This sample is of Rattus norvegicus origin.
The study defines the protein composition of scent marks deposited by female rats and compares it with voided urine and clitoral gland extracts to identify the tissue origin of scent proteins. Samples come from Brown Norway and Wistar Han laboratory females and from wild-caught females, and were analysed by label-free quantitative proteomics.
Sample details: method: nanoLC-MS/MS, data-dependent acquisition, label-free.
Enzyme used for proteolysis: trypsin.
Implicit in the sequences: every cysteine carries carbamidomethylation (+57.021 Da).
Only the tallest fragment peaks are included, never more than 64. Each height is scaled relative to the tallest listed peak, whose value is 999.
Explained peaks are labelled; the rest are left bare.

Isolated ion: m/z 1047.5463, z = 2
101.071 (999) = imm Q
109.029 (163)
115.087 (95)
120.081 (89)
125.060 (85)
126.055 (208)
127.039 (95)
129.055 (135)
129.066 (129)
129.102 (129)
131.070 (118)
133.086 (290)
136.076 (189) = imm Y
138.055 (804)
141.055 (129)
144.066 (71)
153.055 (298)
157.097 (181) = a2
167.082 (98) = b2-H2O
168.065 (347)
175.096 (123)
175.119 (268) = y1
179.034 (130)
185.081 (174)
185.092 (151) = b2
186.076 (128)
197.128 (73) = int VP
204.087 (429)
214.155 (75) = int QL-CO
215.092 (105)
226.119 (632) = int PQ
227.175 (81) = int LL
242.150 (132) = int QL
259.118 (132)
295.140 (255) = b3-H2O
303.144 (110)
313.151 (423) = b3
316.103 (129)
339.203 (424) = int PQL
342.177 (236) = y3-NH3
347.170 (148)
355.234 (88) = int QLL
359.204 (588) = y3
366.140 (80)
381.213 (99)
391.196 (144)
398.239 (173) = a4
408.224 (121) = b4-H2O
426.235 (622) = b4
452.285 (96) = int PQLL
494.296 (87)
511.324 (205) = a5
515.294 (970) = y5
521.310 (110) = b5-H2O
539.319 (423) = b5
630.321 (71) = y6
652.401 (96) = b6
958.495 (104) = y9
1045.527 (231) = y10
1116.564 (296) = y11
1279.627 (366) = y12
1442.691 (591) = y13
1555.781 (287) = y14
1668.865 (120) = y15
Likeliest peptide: SPQLLIYYASSLQDGVPSR
Confidence: very high, 99%
Elemental formula: C94H148N24O30
Share of listed intensity explained: 65%
Backbone bonds with an ion: 13 of 18
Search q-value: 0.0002
Residues the ladder does not order: S1-P2, S11-Q13, G15-V16, P17-S18